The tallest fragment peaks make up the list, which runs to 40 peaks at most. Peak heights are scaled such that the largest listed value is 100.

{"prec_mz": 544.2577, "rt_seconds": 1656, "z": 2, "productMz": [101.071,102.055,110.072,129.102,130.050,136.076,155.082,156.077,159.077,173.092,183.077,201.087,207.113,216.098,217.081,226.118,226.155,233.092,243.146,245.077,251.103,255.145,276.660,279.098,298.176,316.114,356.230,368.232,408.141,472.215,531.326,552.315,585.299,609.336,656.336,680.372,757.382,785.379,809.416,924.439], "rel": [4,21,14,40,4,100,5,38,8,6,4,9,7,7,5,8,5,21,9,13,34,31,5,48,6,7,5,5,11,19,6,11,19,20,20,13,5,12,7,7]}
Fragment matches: 156.077 (y1); 255.145 (y2); 368.232 (y3); 552.315 (y5); 276.660 (y5²⁺); 609.336 (y6); 680.372 (y7); 809.416 (y8); 924.439 (y9); 279.098 (b2); 408.141 (b3); 251.103 (a2); 155.082 (internal GP); 173.092 (internal EA-CO); 183.077 (internal EA-H2O); 201.087 (internal EA); 217.081 (internal DE-CO); 226.118 (internal AGP); 245.077 (internal DE); 298.176 (internal PSI); 316.114 (internal DEA); 102.055 (immonium E); 110.072 (immonium H); 136.076 (immonium Y)
Top candidate: YDEAGPSIVH
Est. probability: 99%
Monoisotopic mass: 1086.4982 Da
Precursor error: +2.4 ppm
Explained intensity: 69%
Backbone bonds with an ion: 8 of 9
Protein match: Skeletal muscle alpha-actin (Q6TKP3)
Location: 364-373
Observed mass: 1086.501 Da
Order not fixed by the main ion series: P6-S7

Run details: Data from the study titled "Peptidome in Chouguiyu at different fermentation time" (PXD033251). Sampled organism(s): Siniperca chuatsi. The study profiles the peptidome of Chouguiyu, a traditional fermented mandarin fish, after 0, 4 and 8 days of fermentation, with three samples per time point. It aims to identify ACE inhibitory peptides, their precursor proteins, and the microbes whose proteases may form them. Conditions of this sample: material: fermented fish (Chouguiyu); treatment: spontaneous fermentation; time: 8 days fermentation; extract: peptide extract (0.01 M HCl, ethanol deproteinised). The peptides were measured without protease digestion. Fragment spectra were generated by HCD and measured on Q Exactive HF.